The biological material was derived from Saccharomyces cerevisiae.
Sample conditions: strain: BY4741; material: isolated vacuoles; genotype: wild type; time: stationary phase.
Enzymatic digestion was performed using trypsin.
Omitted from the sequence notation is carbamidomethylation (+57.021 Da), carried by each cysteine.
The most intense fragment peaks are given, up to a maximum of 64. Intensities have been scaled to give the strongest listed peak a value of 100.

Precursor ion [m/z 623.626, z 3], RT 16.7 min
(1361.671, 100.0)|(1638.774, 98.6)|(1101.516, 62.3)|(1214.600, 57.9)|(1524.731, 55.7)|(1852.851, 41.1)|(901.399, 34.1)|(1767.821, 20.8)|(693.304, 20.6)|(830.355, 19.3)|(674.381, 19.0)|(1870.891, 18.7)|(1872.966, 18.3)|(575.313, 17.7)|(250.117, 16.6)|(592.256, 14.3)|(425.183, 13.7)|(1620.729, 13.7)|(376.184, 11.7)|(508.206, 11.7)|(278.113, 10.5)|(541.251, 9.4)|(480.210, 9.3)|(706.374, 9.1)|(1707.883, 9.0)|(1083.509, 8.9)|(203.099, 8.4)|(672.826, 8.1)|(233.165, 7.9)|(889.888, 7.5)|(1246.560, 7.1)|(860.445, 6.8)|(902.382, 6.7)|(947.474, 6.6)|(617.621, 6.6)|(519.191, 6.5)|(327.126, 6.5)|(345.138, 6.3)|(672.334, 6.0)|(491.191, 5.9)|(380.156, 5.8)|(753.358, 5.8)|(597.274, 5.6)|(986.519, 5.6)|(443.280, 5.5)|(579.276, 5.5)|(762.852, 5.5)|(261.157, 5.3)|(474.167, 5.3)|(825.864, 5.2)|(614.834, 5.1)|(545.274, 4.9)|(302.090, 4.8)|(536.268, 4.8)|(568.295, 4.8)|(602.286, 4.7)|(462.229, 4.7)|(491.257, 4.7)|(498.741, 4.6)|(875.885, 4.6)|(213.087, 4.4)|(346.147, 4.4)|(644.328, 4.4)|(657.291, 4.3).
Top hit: TENYFLSIAHTSENDK, 0.99
Molecular formula: C81H121N21O30
Share of listed intensity explained: 64%
Source protein: UPF0674 endoplasmic reticulum membrane protein YNR021W (YNR021W, P53723)
Protein's organism: Saccharomyces cerevisiae
Peaks accounted for:
1361.671  y12
1638.774  y14
1101.516  y10
1214.600  y11
1524.731  y13
901.399  y8
1767.821  y15
693.304  y6
250.117  internal-NY-CO
592.256  y5
425.183  internal-NYF
376.184  y3
508.206  b4
278.113  internal-NY
480.210  a4
1083.509  y10-H2O
672.826  y12-NH3++
233.165  internal-FL-CO
617.621  precursor-H2O+++
327.126  b3-H2O
345.138  b3
672.334  y12-H2O++
261.157  internal-FL
498.741  y9-H2O++
213.087  b2-H2O